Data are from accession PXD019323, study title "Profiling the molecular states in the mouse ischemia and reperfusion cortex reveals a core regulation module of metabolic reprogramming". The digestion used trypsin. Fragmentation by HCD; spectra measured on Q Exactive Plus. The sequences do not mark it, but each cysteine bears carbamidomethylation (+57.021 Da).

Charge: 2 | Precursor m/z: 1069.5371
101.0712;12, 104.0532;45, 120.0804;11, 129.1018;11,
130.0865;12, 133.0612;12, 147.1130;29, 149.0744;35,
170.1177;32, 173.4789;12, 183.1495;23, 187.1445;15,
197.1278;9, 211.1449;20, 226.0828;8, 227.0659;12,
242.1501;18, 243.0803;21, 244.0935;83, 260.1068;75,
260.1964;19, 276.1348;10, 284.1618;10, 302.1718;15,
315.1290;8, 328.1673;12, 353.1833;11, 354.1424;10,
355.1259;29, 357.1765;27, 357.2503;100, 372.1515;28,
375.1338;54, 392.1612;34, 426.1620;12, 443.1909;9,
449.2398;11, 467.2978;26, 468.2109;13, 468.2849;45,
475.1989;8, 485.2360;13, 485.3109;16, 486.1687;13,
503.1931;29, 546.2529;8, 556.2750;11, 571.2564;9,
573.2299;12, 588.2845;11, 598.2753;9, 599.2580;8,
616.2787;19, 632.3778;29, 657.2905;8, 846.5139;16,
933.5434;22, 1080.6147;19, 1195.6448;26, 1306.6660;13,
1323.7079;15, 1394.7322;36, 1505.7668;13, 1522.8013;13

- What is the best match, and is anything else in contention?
  MQDQLQAQDFSK(hib)FQPLK
Posterior probability: 90%

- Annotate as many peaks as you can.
  * 147.1130 = y1+
* 260.1964 = y2+
* 357.2503 = y3+
* 485.3109 = y4+
* 632.3778 = y5+
* 846.5139 = y6+
* 933.5434 = y7+
* 1080.6147 = y8+
* 1195.6448 = y9+
* 1323.7079 = y10+
* 1394.7322 = y11+
* 1522.8013 = y12+
* 260.1068 = b2+
* 375.1338 = b3+
* 503.1931 = b4+
* 616.2787 = b5+
* 129.1018 = y1-H2O+
* 130.0865 = y1-NH3+
* 467.2978 = y4-H2O+
* 468.2849 = y4-NH3+
* 1306.6660 = y10-NH3+
* 1505.7668 = y12-NH3+
* 243.0803 = b2-NH3+
* 486.1687 = b4-NH3+
* 598.2753 = b5-H2O+
* 599.2580 = b5-NH3+
* 475.1989 = a4+
* 588.2845 = a5+
* 183.1495 = int. PL-CO
* 211.1449 = int. PL
* 242.1501 = int. QL
* 244.0935 = int. QD
* 276.1348 = int. FQ
* 284.1618 = int. SK(hib)-H2O
* 302.1718 = int. SK(hib)
* 315.1290 = int. AQD
* 357.1765 = int. DQL
* 372.1515 = int. QDQ
* 443.1909 = int. QAQD
* 449.2398 = int. FSK(hib)
* 485.2360 = int. QDQL
* 101.0712 = imm Q
* 104.0532 = imm M
* 120.0804 = imm F

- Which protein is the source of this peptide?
  EH domain-containing protein 3 (Ehd3, Q9QXY6), residues 359 to 375.